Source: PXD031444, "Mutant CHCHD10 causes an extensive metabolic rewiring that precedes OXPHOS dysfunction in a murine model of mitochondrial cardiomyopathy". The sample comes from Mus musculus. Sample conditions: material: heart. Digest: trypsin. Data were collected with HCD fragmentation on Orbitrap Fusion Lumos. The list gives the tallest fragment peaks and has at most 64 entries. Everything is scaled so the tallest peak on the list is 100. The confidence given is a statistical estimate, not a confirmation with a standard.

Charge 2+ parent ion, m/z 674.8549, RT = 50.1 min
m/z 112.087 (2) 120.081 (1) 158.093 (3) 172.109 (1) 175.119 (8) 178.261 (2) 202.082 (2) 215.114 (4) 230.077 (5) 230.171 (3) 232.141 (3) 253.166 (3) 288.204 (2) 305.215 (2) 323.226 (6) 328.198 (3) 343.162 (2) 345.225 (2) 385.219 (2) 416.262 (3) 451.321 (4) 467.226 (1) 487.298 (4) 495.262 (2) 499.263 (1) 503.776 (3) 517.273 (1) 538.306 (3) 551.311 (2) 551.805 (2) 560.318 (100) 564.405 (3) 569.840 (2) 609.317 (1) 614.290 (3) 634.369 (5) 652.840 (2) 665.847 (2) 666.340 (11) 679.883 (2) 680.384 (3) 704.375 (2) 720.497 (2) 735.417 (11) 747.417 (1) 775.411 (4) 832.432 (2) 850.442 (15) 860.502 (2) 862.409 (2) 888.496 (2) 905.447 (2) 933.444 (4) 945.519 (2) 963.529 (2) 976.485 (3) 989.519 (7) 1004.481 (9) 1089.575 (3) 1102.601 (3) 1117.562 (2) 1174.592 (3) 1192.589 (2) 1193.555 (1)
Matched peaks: y1 175.119; y2 232.141; y3 345.225; y4 416.262; y5 487.298; y6 634.369; y7 735.417; y8 850.442; y9(2+) 503.776; y10(2+) 560.318; b2 230.077; b3 343.162; b4 499.263; b5 614.290; b7 862.409; b8 933.444; b8(2+) 467.226; b9 1004.481; b10 1117.562; b11 1174.592; y1-NH3 158.093; y2-NH3 215.114; y3-NH3 328.198; y8-H2O 832.432; y9-NH3 989.519; y9-NH3(2+) 495.262; y10-NH3 1102.601; y10-H2O(2+) 551.311; y10-NH3(2+) 551.805; y11-NH3(2+) 609.317; a2 202.082; a8 905.447; a9 976.485; a10 1089.575; parent-H2O(2+) 665.847; parent-NH3(2+) 666.340; internal DLR 385.219; imm. R-NH3 112.087; imm. F 120.081
Potential peptides:
- NDLRDTFAALGR (0.99)
Modifications: none
Calculated mass: 1347.6895 Da
Intensity explained: 81%
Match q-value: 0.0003
From protein: Myosin regulatory light chain 2, ventricular/cardiac muscle isoform (Myl2, P51667)
Position in protein: 47-58
Organism: Mus musculus
Precursor neutral mass: 1347.695 Da
Residues the ladder does not order: N1-D2